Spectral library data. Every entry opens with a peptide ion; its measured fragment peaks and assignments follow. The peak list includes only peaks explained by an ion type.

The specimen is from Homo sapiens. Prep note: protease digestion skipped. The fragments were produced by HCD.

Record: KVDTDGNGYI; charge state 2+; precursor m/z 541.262
132.102 22 y1+
136.076 100 immonium Y
172.073 3 internal-GN
200.177 3 a2+
217.083 2 internal-DT
228.172 3 b2+
295.167 5 y2+
343.199 6 b3+
344.124 3 internal-DGNG
394.186 4 b8++
426.238 3 b4-H2O+
559.276 5 b5+
598.290 3 b6-H2O+
616.298 14 b6+
730.338 2 b7+
759.369 4 a8+
769.346 3 b8-H2O+
770.342 5 b8-NH3+
787.361 13 b8+
950.428 2 b9+
Reliability: 0.99